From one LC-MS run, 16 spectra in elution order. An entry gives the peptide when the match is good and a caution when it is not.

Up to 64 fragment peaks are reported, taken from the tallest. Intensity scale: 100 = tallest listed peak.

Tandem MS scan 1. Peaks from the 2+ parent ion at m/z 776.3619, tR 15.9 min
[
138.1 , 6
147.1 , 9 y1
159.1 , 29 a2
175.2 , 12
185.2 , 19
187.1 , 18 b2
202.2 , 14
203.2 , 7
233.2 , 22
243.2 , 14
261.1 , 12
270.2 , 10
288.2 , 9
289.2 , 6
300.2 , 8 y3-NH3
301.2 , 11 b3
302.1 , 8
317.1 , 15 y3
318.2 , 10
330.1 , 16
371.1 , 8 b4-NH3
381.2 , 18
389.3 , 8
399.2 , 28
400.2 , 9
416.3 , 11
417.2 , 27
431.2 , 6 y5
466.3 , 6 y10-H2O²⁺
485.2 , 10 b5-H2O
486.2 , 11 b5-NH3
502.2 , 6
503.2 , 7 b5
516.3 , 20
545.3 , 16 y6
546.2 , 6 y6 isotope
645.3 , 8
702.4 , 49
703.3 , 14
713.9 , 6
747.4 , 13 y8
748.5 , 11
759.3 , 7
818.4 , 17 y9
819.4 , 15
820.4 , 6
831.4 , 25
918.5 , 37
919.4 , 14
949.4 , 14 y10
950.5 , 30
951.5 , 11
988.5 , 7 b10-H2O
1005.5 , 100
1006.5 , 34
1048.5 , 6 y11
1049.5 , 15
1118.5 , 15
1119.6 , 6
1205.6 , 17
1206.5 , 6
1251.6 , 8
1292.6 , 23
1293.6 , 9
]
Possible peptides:
1. SVNSDVMASDNGGAVK as its M+1 isotope (very strong)

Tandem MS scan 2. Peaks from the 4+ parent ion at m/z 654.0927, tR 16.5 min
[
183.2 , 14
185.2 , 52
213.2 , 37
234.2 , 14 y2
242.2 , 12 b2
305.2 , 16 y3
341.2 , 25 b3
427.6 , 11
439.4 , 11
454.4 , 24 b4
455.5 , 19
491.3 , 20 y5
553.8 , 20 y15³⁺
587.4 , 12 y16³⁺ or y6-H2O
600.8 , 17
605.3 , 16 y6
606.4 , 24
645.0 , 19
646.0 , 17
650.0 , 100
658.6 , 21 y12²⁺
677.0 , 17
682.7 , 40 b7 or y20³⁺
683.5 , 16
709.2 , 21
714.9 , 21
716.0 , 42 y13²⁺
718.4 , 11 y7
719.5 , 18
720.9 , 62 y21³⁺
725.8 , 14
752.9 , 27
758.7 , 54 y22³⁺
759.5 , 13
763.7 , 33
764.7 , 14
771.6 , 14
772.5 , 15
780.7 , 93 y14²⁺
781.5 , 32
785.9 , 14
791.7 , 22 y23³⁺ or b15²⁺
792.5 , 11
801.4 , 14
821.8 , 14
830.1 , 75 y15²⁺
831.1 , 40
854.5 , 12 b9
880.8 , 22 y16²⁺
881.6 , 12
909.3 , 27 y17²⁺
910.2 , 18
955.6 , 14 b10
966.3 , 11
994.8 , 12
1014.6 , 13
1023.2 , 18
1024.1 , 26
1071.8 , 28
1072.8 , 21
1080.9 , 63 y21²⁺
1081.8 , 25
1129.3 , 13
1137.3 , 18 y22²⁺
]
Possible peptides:
1. KLVINGGN[+0.9840]GTVEDRKPSELNGEASK (weak)
2. KLVIN[+0.9840]GGNGTVEDRKPSELNGEASK (weak)
Positional isomers that this scan does not fully resolve.

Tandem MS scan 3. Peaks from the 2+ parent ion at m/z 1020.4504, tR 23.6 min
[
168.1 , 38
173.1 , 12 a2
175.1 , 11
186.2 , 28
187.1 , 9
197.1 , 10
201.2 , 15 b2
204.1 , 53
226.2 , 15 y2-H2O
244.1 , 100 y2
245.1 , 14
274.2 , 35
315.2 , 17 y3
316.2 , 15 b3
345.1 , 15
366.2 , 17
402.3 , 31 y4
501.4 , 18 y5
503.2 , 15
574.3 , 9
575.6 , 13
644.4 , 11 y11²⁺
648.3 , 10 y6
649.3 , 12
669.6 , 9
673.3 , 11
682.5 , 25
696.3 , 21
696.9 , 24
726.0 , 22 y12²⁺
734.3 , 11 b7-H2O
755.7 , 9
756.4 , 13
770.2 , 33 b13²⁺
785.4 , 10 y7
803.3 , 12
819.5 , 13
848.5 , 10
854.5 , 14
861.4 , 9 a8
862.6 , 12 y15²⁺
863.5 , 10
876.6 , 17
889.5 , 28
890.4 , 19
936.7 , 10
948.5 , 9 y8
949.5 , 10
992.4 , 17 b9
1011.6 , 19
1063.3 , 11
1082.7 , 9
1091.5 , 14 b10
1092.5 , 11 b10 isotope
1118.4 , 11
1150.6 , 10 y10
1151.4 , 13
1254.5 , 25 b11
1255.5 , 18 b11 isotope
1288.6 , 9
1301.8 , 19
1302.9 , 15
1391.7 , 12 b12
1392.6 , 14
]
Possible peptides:
1. AEDSGEYHCVYHFVSAPK as its M+1 isotope (very strong)

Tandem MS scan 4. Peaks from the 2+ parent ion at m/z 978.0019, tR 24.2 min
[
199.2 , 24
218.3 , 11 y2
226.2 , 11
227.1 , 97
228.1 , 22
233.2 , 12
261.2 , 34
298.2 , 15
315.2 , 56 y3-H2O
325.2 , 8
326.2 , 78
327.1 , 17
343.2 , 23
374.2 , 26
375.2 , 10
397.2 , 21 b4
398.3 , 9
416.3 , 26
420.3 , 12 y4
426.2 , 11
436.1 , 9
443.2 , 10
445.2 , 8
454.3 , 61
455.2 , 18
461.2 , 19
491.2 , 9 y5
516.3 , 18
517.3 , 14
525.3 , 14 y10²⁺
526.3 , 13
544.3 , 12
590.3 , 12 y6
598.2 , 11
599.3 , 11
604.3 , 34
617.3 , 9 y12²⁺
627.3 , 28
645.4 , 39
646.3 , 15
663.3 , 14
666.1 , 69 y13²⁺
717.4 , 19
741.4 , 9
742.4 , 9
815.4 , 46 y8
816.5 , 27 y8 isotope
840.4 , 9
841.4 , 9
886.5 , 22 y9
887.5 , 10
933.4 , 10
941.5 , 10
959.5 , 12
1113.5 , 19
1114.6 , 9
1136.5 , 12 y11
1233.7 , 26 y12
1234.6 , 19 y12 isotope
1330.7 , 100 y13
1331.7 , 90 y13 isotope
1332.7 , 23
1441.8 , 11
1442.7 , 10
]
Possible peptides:
1. AVPEVQPPSYAPQVASDAK as its M+1 isotope (very strong)

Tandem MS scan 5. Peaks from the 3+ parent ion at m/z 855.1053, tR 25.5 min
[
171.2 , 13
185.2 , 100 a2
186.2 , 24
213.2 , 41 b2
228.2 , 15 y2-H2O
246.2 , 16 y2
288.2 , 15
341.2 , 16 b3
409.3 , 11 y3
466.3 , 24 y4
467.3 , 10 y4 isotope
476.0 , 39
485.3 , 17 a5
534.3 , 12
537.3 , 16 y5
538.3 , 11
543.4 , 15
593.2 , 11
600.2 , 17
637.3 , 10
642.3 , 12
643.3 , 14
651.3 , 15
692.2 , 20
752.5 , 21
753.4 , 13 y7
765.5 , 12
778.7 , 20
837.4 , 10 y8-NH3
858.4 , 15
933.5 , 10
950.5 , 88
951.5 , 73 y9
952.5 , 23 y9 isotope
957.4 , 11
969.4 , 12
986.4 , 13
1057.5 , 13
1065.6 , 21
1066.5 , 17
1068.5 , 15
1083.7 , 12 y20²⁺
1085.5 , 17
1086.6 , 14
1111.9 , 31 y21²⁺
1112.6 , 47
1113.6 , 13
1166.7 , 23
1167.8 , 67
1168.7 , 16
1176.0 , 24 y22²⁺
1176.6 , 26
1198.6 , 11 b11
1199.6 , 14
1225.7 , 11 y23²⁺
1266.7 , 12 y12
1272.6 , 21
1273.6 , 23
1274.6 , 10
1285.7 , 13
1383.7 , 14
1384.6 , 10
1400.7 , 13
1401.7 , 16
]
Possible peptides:
1. IVQGDTEGRLEVVTDPTTN[+0.9840]AGYVK (weak)
2. IVQGDTEGR[+0.9840]LEVVTDPTTNAGYVK (very weak)
3. IVQGDTEGRLEVVTDPTTNAGYVK as its M+1 isotope (very weak)

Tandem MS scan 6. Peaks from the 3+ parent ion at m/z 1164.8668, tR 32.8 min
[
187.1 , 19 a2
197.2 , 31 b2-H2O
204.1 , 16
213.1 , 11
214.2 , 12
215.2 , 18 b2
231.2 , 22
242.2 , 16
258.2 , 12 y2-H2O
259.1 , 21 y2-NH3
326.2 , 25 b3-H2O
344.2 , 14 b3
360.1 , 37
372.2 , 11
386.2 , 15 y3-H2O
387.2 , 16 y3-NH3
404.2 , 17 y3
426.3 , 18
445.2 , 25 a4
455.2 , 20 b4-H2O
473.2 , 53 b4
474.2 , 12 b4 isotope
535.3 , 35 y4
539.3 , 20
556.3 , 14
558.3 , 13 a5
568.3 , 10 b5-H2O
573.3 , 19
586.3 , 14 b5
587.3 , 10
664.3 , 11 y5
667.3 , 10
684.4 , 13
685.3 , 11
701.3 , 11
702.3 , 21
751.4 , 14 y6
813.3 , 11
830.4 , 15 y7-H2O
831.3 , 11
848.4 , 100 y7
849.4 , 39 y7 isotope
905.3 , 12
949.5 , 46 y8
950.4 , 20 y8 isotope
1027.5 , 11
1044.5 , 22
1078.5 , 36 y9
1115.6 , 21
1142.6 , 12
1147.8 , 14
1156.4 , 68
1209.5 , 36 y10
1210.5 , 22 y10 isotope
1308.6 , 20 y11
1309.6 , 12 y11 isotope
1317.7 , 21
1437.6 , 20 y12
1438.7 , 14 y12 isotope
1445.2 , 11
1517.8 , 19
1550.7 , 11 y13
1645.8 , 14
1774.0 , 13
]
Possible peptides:
1. LTEELQTVENGYHDNPTLEVMETPSEMQEK as its M+1 isotope (weak)
2. LTEELQTVEN[+0.9840]GYHDNPTLEVMETPSEMQEK (very weak)
3. LTEELQ[+0.9840]TVENGYHDNPTLEVMETPSEMQEK (very weak)

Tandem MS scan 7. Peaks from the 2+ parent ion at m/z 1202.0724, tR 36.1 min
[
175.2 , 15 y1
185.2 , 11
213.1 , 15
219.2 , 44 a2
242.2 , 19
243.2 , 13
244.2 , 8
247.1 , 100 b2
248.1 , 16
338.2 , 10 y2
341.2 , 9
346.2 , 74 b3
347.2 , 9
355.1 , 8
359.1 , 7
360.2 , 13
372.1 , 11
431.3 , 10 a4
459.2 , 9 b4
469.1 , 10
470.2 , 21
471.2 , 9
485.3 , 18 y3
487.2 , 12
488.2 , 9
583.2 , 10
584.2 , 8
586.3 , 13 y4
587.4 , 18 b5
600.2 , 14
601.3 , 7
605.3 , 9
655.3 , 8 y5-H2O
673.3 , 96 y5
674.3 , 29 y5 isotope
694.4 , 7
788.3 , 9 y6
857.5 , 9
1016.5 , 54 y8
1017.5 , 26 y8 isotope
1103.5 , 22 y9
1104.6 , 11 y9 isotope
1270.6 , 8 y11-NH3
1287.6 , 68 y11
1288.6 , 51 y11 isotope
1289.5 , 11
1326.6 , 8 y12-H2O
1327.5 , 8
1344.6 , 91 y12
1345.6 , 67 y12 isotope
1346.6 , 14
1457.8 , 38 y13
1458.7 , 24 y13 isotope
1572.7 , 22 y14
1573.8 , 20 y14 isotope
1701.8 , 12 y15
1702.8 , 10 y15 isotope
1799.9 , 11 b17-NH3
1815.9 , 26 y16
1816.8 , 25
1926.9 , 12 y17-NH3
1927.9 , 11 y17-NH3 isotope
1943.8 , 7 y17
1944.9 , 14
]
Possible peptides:
1. FVVIQNEDLGPSSPMDSTFYR as its M+1 isotope (strong)

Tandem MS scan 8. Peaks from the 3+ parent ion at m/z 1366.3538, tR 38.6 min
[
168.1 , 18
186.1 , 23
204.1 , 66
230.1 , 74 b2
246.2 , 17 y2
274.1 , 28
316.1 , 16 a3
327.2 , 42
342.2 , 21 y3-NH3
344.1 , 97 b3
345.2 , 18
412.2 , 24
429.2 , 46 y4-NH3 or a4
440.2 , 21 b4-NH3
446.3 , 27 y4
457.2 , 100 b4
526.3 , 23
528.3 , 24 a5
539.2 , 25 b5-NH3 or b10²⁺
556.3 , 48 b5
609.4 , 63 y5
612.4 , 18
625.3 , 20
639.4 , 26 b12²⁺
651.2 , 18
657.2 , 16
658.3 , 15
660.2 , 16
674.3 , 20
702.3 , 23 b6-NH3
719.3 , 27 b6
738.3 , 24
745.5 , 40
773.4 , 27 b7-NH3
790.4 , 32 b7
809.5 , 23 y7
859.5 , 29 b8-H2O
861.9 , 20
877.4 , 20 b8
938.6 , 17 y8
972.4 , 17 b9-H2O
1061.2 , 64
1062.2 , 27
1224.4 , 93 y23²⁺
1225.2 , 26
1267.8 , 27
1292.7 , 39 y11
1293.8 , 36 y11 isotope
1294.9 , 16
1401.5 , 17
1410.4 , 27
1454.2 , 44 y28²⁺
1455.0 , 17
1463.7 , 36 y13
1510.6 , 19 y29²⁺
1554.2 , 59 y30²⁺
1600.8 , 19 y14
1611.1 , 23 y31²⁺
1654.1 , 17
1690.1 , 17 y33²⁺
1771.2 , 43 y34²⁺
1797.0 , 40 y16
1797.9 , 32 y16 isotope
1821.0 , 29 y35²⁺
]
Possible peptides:
1. DNNIVYASISLSSPTSPGTAPN[+0.9840]LPVHGNPQEETVYSIVK (weak)

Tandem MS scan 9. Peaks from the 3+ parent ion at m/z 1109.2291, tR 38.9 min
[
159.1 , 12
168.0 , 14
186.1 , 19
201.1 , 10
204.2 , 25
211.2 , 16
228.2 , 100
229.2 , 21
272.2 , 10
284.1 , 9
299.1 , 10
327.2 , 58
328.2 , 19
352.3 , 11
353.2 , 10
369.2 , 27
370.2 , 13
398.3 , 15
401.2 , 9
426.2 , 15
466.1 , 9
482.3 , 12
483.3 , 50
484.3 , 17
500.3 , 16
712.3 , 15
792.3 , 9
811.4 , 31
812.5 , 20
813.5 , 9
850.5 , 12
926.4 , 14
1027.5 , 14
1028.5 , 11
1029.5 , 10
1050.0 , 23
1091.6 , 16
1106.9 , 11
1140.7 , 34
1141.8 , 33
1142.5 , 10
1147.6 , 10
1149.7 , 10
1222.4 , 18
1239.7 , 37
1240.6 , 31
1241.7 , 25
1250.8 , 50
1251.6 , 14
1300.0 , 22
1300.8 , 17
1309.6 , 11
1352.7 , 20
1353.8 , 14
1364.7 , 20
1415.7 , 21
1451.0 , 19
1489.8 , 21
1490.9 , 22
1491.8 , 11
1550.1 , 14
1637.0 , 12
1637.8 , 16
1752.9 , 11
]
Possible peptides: unknown

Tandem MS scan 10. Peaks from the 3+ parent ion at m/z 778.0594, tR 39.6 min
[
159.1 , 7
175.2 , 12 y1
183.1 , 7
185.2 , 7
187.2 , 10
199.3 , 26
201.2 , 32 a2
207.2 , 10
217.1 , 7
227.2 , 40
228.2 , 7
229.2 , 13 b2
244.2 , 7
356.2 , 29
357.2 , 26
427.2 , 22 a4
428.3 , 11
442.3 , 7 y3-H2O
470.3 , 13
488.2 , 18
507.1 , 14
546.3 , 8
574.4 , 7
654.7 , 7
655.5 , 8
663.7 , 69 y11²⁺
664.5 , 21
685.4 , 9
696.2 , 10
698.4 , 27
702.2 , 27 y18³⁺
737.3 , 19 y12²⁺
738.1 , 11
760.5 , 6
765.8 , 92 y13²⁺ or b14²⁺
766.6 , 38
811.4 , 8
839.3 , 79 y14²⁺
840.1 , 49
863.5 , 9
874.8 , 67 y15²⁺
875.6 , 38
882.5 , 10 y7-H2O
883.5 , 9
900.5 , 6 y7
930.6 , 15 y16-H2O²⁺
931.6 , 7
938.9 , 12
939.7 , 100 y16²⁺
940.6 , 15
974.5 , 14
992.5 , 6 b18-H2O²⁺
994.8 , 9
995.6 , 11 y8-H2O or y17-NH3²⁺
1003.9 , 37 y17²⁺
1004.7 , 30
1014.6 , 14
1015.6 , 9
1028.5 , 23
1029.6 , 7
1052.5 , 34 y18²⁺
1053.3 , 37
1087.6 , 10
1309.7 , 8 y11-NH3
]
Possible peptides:
1. DLPEEAFGFPSELPLETQ[+0.9840]RR (moderate)
2. DLPEEAFGFPSELPLETQRR as its M+1 isotope (very weak)
A deamidated peptide is hard to tell from a heavier isotope of the unmodified one.

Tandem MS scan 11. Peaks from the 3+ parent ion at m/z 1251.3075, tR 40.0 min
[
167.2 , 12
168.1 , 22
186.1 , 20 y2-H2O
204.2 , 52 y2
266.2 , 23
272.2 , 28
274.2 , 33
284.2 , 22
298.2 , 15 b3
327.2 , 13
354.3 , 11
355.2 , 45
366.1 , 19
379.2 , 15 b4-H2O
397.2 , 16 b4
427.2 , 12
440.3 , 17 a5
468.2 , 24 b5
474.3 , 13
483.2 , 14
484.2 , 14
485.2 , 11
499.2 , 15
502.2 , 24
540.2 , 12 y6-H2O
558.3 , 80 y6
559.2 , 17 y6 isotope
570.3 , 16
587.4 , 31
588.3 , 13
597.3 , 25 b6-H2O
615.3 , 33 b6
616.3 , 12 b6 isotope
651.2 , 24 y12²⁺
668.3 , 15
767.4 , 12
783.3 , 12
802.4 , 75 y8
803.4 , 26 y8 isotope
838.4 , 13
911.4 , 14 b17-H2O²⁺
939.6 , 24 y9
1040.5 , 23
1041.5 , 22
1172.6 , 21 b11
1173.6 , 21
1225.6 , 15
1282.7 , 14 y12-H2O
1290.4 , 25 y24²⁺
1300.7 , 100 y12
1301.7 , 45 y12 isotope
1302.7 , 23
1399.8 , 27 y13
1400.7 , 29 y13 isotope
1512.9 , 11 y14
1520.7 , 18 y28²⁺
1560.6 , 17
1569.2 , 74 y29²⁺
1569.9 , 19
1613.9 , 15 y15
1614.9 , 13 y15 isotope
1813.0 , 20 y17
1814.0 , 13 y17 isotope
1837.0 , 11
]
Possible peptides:
1. LPSVAFPPTMMPQQEGQVAQTIVPTYHPFPASVGK as its M+1 isotope (moderate)

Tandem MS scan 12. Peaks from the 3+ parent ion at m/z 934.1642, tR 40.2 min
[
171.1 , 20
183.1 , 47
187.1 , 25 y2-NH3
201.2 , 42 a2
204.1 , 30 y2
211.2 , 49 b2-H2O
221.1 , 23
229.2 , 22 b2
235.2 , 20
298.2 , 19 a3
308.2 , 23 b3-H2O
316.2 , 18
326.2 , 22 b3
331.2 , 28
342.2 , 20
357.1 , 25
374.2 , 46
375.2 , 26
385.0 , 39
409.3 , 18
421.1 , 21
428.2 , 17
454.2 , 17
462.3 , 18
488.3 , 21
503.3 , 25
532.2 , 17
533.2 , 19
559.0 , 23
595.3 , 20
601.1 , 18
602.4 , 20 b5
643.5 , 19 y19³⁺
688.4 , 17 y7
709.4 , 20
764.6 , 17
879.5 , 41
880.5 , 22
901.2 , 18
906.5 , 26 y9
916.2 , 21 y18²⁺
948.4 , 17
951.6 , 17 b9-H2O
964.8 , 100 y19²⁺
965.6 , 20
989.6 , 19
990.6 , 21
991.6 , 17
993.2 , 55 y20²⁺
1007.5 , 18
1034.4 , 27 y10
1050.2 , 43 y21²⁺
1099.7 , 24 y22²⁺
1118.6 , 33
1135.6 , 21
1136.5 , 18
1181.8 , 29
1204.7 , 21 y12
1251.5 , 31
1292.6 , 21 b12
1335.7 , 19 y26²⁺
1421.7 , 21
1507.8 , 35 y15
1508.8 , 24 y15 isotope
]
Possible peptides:
1. EVPLYVNGPPIISSEAVQFAVRGDGGK as its M+1 isotope (strong)

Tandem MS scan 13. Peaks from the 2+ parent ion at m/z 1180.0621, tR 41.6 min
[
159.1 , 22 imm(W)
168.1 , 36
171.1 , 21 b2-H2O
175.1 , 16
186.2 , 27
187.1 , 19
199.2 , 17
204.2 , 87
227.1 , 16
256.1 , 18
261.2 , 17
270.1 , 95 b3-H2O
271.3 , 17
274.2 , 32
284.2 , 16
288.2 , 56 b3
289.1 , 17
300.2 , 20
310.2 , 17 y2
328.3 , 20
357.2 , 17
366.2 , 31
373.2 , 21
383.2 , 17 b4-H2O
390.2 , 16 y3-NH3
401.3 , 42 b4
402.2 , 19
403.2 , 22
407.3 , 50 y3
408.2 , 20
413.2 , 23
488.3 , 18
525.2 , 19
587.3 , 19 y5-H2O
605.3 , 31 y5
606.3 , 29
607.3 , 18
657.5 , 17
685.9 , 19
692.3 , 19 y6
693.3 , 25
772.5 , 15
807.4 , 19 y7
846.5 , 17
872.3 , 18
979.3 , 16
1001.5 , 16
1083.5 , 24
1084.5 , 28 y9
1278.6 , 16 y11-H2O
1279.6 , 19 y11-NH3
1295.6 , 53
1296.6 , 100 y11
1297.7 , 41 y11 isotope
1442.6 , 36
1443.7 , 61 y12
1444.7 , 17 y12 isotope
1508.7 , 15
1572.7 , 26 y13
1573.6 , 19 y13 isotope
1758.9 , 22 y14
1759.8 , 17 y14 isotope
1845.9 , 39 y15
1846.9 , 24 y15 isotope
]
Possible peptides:
1. TSVLLSWEFPDNYN[+0.9840]SPTPYK (strong)

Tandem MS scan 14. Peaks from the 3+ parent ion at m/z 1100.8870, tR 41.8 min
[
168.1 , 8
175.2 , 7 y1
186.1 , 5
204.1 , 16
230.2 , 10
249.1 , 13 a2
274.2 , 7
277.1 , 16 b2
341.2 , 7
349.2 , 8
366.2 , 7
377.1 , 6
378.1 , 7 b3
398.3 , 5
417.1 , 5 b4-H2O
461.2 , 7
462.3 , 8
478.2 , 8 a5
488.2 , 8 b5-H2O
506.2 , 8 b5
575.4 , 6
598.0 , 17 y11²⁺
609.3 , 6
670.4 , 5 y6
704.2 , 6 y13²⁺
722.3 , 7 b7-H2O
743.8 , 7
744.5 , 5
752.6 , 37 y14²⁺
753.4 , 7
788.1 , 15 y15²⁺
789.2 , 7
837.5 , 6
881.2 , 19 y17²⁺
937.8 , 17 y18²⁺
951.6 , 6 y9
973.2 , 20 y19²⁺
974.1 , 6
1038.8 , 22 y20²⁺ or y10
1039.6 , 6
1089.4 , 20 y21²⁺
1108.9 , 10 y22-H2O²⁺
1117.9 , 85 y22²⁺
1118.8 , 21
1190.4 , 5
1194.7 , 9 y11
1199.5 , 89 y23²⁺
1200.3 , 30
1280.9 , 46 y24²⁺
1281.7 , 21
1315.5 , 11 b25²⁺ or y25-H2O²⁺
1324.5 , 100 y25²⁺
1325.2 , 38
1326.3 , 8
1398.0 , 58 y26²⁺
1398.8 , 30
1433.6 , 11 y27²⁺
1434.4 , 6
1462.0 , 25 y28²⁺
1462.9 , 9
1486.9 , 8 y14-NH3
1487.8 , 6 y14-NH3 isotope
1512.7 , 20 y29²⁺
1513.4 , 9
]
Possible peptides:
1. FETGAFSYYGTMALSVAPPDRSPALPTPLSR as its M+1 isotope (very strong)

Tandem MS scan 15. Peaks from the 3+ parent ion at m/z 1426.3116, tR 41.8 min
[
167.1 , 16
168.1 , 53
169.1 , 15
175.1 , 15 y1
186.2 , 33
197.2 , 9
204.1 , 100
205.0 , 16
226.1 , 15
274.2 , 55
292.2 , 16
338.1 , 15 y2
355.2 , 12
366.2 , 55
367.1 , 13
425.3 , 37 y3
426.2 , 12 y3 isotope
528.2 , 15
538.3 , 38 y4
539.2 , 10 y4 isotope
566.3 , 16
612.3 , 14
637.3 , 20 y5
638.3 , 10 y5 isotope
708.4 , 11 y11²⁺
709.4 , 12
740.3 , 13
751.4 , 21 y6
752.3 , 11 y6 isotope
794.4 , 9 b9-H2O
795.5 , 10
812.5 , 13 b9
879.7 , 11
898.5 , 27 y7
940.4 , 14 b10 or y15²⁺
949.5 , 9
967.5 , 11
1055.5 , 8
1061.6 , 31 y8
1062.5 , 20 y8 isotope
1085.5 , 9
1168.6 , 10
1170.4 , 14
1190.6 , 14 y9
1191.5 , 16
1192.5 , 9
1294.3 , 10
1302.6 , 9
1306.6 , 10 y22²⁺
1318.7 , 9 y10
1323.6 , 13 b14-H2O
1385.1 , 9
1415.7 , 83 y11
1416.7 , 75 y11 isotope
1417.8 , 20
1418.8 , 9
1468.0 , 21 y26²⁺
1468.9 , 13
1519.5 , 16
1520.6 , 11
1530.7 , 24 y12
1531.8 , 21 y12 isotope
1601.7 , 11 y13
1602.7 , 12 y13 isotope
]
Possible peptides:
1. SLSSPGSPVQTQTAPAGPCGEQAEDDYADPQEYFNVLSYR as its M+2 isotope (strong)

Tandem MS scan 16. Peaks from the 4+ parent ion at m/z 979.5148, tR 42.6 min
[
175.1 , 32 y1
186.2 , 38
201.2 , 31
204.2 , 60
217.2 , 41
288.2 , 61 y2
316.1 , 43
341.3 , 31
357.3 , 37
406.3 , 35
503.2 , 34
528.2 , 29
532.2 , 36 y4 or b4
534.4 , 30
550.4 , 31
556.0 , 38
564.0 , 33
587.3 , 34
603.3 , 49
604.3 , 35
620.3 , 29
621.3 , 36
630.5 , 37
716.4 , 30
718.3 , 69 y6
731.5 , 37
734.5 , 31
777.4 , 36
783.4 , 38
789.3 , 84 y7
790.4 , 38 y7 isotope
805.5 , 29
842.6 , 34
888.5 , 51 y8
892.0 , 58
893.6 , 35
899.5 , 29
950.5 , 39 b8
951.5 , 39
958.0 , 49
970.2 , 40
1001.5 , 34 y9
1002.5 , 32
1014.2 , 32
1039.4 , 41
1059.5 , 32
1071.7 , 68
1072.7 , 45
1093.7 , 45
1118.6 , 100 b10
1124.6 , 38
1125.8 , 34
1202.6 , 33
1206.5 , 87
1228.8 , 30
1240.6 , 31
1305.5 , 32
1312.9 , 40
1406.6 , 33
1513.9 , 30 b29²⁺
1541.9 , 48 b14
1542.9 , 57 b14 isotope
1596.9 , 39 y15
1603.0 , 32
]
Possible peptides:
1. RVEFVTFAPAPPTQPPEEPVGAPAVQSILVAGEEDIR as its M+1 isotope (strong)

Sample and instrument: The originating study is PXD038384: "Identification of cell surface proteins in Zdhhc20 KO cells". Sample origin: Mus musculus. Sample details: material: pancreatic cancer cells; genotype: wild type (parental); extract: cell surface biotinylation enrichment. Proteins were proteolysed with trypsin. Spectra were acquired by HCD fragmentation; the instrument was Orbitrap Fusion Lumos. Low-resolution MS/MS; allow 0.5 m/z on fragment masses.